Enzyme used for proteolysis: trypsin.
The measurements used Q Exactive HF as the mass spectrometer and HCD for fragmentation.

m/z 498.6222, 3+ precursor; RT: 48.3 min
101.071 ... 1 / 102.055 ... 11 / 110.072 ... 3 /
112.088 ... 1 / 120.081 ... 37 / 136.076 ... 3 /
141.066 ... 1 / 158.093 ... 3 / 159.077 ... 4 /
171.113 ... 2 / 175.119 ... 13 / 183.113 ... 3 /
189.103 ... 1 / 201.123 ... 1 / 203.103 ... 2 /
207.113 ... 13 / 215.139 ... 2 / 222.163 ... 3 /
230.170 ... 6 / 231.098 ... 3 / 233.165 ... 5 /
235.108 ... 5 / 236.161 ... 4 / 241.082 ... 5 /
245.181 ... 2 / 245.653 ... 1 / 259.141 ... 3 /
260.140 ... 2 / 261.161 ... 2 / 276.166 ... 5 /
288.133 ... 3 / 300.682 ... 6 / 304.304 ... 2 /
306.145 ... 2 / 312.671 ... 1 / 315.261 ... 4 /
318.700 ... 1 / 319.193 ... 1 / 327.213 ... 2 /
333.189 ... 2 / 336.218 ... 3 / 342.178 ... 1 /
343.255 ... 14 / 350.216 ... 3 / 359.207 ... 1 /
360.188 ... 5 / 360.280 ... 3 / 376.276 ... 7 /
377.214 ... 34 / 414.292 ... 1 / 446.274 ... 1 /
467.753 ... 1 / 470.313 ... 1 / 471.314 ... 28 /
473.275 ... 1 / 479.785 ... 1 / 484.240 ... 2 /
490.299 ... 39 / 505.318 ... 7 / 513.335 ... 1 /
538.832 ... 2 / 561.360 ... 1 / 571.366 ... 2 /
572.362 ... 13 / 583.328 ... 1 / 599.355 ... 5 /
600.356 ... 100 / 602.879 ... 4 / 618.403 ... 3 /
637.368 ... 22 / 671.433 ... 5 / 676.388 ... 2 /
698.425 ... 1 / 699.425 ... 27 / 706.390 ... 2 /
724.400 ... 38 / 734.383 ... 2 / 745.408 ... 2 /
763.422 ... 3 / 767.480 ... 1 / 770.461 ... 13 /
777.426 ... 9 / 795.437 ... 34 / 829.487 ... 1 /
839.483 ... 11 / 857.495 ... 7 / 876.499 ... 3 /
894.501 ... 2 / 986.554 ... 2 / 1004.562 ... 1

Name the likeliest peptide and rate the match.
1. (+229.16)-LQEVASFITTR - secure

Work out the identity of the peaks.
y1	175.119
y2	276.166
y3	377.214
y4	490.299
y4^2	245.653
y5	637.368
y6	724.400
y7	795.437
y8	894.501
b1	343.255
b2	471.314
b3	600.356
b4	699.425
b5	770.461
b6	857.495
b7	1004.562
y1-NH3	158.093
y2-NH3	259.141
y3-H2O	359.207
y3-NH3	360.188
y4-NH3	473.275
y6-H2O	706.390
y7-H2O	777.426
y8-H2O	876.499
b3-NH3	583.328
b6-H2O	839.483
b7-H2O	986.554
a1	315.261
a3	572.362
a4	671.433
AS-H2O internal	141.066
AS internal	159.077
VA internal	171.113
TT internal	203.103
SF-CO internal	207.113
IT internal	215.139
FI-CO internal	233.165
SF internal	235.108
FI internal	261.161
ASF-H2O internal	288.133
ASF internal	306.145
Imm-Q	101.071
Imm-E	102.055
Imm-R-NH3	112.088
Imm-F	120.081
tag ion	230.170

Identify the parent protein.
Thiamine-triphosphatase (Thtpa, Q8CGV7), residues 115 to 125.

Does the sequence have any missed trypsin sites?
It has none.

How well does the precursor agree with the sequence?
Error -0.3 ppm vs. calculated m/z 498.6224.